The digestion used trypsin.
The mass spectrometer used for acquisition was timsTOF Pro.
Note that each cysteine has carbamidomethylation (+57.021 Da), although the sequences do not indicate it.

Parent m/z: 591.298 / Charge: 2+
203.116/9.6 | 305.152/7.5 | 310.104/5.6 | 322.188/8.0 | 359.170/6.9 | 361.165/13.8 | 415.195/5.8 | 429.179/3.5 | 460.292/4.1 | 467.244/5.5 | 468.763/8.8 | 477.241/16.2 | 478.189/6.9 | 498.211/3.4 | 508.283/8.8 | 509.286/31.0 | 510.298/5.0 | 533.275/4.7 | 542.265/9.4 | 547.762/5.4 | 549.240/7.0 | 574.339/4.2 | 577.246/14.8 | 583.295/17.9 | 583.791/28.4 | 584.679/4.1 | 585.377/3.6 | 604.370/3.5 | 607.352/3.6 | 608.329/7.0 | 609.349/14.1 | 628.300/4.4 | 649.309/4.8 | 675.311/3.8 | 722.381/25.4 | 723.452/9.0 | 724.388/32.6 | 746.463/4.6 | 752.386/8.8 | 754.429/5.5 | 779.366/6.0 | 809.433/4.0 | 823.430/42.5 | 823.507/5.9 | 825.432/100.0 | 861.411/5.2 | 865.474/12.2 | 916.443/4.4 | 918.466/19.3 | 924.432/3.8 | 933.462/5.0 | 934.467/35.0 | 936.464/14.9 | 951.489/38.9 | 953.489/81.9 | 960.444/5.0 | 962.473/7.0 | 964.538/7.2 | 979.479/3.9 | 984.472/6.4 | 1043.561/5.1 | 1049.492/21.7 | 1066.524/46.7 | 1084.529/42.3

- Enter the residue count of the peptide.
  10 residues long.

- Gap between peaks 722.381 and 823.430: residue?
  The two peaks differ by 101.049; this matches threonine (T), residue mass 101.048.

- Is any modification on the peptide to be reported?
  No modification to report.

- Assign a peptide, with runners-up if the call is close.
  VMQTDVSVFR (confidence 99%)

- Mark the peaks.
  - 322.19: y2
- 508.28: y4
- 607.35: y5
- 722.38: y6
- 823.43: y7
- 951.49: y8
- 359.17: b3
- 933.46: y8-18
- 934.47: y8-17
- 467.24: y8-18(2+)

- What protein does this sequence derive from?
  Succinate dehydrogenase [ubiquinone] flavoprotein subunit, mitochondrial (PDIGIT_LOCUS4577, A0A9W4XH75), residues 587 to 596.